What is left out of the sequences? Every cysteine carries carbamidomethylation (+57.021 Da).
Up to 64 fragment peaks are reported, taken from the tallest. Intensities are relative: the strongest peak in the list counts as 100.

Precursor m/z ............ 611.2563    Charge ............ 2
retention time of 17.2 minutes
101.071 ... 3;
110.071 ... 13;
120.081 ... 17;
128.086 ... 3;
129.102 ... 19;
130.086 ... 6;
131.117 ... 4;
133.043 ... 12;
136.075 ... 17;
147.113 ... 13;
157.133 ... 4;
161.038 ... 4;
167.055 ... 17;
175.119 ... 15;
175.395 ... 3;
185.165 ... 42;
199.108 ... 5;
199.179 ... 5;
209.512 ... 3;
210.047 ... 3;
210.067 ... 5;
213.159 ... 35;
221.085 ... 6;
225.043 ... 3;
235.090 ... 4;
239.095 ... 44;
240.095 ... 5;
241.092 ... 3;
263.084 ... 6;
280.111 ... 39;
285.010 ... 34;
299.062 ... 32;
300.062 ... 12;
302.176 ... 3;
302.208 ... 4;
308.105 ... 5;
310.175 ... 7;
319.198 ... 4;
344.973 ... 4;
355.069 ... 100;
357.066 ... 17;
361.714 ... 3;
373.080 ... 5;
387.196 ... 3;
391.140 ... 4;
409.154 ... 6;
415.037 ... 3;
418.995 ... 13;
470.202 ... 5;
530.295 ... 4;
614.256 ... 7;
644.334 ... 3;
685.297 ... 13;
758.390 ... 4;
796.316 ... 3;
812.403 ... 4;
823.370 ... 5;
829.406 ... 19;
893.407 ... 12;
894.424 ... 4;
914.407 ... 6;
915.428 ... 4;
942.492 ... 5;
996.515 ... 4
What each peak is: 147.113: y1 +K | 310.175: y2 +Y | 470.202: y3 +C | 614.256: y5 +GS | 685.297: y6 +A | 914.407: y8 +TQ | 308.105: b2 +CF | 409.154: b3 +T | 129.102: y1-18 | 130.086: y1-17 | 796.316: y7-17 | 391.140: b3-18 | 133.043: a1 | 280.111: a2 | 101.071: immonium Q | 120.081: immonium F | 136.075: immonium Y
Candidate sequences:
1. CFTQAGSCYK (confidence 99%)
Theoretical neutral mass: 1220.4954 Da
Precursor error: +2.1 ppm
Matched intensity: 25%
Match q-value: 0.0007
Protein: Alpha-soluble NSF attachment protein (SNAP, B7G602)
Location: 84-93
Organism: Phaeodactylum tricornutum
Precursor neutral mass: 1220.498 Da

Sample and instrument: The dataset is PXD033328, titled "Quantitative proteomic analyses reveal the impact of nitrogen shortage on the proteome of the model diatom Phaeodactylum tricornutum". Sample from Phaeodactylum tricornutum. Experimental condition: strain: Pt1 CCMP2561; material: cells; time: 7 days. For digestion, trypsin was used. For these measurements the instrument was Q Exactive HF and fragmentation was done by HCD.